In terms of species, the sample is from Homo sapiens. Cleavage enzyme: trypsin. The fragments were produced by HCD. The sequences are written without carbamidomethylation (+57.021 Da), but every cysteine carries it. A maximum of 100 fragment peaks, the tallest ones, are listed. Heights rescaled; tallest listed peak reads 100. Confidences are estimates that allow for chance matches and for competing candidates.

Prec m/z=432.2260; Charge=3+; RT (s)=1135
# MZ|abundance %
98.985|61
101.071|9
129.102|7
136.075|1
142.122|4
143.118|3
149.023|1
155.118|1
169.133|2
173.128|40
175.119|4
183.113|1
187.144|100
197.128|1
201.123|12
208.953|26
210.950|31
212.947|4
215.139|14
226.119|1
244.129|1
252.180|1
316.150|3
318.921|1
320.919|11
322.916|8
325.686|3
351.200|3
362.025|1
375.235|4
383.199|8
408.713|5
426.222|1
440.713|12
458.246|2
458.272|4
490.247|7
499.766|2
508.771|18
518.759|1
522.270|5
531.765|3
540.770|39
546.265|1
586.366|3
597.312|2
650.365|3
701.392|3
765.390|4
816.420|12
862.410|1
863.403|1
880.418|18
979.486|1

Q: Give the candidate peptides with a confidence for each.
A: TITVDDKM[Oxidation]SLR - 0.99

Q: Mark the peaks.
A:
y1 +R	175.119
y3 +SL	375.235
y4 +M[Oxidation]	522.270
y5 +K	650.365
y5²⁺	325.686
y6 +D	765.390
y6²⁺	383.199
y7 +D	880.418
y7²⁺	440.713
y8 +V	979.486
y8²⁺	490.247
y9²⁺ +T	540.770
y10²⁺ +I	597.312
b2 +TI	215.139
y4-CH4SO	458.272
y5-CH4SO	586.366
y6-CH4SO	701.392
y6-CH4SO²⁺	351.200
y7-CH4SO	816.420
y7-H2O	862.410
y7-CH4SO²⁺	408.713
y8-CH4SO²⁺	458.246
y9-CH4SO²⁺	508.771
y9-H2O²⁺	531.765
b2-H2O	197.128
a2	187.144
precursor-H2O³⁺	426.222
internal-TV-CO	173.128
internal-TV-H2O	183.113
internal-TV	201.123
internal-DK	244.129
internal-TVD	316.150